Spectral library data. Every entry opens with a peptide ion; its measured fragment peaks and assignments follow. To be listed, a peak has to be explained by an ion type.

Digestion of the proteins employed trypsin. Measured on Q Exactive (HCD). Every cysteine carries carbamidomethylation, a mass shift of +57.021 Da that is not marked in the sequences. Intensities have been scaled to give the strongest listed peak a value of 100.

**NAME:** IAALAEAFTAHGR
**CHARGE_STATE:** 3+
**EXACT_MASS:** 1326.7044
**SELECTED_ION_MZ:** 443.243
110.071[15] [imm. H],112.087[7] [imm. R-NH3],120.081[48] [imm. F],157.133[99] [a2],158.092[9] [y1-NH3]
175.119[62] [y1],185.128[100] [b2],232.140[20] [y2],256.164[40] [b3],271.145[5] [y5++]
272.123[20] [internal AEA],314.170[8] [internal LAE],327.203[8] [internal AALA],352.171[6] [y3-NH3],369.199[20] [y3]
380.196[7] [y7++],435.710[10] [y8-H2O++],440.233[25] [y4],480.238[6] [y9++],541.279[40] [y5]
688.349[48] [y6],742.361[5] [y7-NH3],759.387[58] [y7],888.432[34] [y8],959.470[37] [y9]
P(correct): 99%

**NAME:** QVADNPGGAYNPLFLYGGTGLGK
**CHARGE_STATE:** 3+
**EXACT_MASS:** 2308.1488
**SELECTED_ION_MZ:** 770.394
120.081[59] [imm. F],136.075[100] [imm. Y],183.149[50] [internal PL-CO],200.139[29] [a2],204.134[20] [y2]
211.143[24] [internal PL],228.135[15] [b2],278.112[27] [internal YN],358.210[22] [internal PLF],374.235[20] [y4]
511.215[17] [b5-NH3],528.235[17] [b5],532.307[21] [y6],560.243[26] [internal PGGAYN],589.327[79] [y7]
611.841[12] [y12++],752.390[76] [y8],792.367[13] [b9-H2O],793.342[37] [b9-NH3],810.372[51] [b9]
865.472[49] [y9],973.432[14] [b10],974.430[16] [b10 iso1],1012.545[78] [y10],1059.486[13] [a11]
1087.470[48] [b11],1125.608[17] [y11],1222.673[28] [y12]
P(correct): 99%

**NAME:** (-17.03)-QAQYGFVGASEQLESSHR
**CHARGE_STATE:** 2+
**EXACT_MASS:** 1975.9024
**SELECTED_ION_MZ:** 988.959
120.081[6] [imm. F],129.066[1] [internal GA],136.076[6] [imm. Y],175.119[12] [y1],183.076[3] [b2]
200.103[3] [internal AQ],205.096[2] [internal GF],221.091[1] [internal YG],283.139[5] [a3],292.127[1] [internal QY]
304.163[1] [internal GFV],311.134[58] [b3],312.177[5] [y2],345.140[1] [internal SEQ],349.149[2] [internal QYG]
368.160[5] [internal YGF],399.209[5] [y3],446.202[13] [a4],457.172[1] [b4-NH3],474.197[30] [b4]
486.245[16] [y4],514.191[7] [b5-NH3],531.218[100] [b5],536.749[1] [y9++],572.266[1] [y10++]
591.772[1] [y11-H2O++],600.781[4] [y11++],615.283[12] [y5],641.315[1] [y12-H2O++],661.261[1] [b6-NH3]
678.287[18] [b6],728.367[9] [y6],752.359[2] [y14++],777.353[4] [b7],833.897[3] [y15++]
834.381[4] [b8],838.409[1] [y7-H2O],839.400[2] [y7-NH3],856.426[10] [y7],889.416[1] [y16-NH3++]
967.451[1] [y8-H2O],980.441[2] [prec-NH3++],985.467[7] [y8],1055.482[2] [y9-NH3],1072.498[23] [y9]
1126.516[1] [y10-NH3],1143.537[11] [y10],1182.543[4] [y11-H2O],1183.540[5] [y11-NH3],1200.557[72] [y11]
1282.603[2] [y12-NH3],1299.626[25] [y12],1446.700[6] [y13],1486.695[1] [y14-NH3],1503.713[10] [y14]
P(correct): 99%

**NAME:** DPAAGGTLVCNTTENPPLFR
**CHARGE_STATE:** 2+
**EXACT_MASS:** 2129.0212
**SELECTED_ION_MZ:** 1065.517
169.096[12] [internal PA],175.118[21] [y1],213.086[21] [b2],266.112[24] [b3-H2O],284.124[68] [b3]
322.188[15] [y2],355.159[34] [b4],532.317[14] [y4],552.239[20] [b7-H2O],570.249[23] [b7]
629.375[100] [y5],665.328[24] [b8-H2O],683.334[18] [b8],743.417[32] [y6],782.408[9] [b9]
872.454[14] [y7],1074.561[14] [y9],1188.586[19] [y10],1331.599[12] [y11-NH3],1348.624[59] [y11]
1447.694[31] [y12],1560.766[14] [y13],1775.877[16] [y16]
P(correct): 99%